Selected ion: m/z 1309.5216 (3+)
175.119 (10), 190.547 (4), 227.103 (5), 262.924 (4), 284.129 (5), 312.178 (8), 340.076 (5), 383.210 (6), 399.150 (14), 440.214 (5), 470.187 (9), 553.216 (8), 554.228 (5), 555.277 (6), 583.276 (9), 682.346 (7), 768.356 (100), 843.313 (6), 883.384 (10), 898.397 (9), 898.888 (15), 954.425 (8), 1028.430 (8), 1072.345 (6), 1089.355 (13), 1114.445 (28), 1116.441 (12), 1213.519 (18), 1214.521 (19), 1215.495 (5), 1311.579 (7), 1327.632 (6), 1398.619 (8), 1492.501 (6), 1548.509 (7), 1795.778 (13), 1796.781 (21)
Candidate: DGWHC[Carbamidomethyl]EC[Carbamidomethyl]SPGSC[Carbamidomethyl]GPGLDC[Carbamidomethyl]VPEGDALVC[Carbamidomethyl]ADPC[Carbamidomethyl]QAHR
Estimated confidence: fairly high
Mods: carbamidomethylation on C5, carbamidomethylation on C7, carbamidomethylation on C12, carbamidomethylation on C18, carbamidomethylation on C27 and carbamidomethylation on C31 | Calculated monoisotopic mass: 3925.5430 Da | Mass error: +0.0 ppm | Backbone bonds with an ion: 9 of 34 | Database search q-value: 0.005 | Protein match: Uromodulin (UMOD, P07911) | Residues: 144-178 | Protein's organism: Homo sapiens | Precursor neutral mass: 3925.543 Da | Termini: one end was not made by the enzyme
Fragment matches:
- y1, 175.12
- internal PE, 227.10
- y2, 312.18
- y3, 383.21
- internal PEGD, 399.15
- internal PEGDA, 470.19
- y6, 768.36
- y7, 883.38
- y16(2+), 898.40
- y8, 954.43
- y9, 1114.45
- y10, 1213.52
- y10 isotope, 1214.52
- y16, 1795.78
- y16 isotope, 1796.78

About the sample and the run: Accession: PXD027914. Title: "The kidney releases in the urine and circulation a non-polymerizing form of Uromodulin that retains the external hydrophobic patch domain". Sample origin: Homo sapiens. Experimental condition: material: urine; method: Orbitrap Exploris 480, FAIMS 3 compensation voltages, 180 min gradient. The proteins underwent trypsin digestion. Ion dissociation was performed by HCD.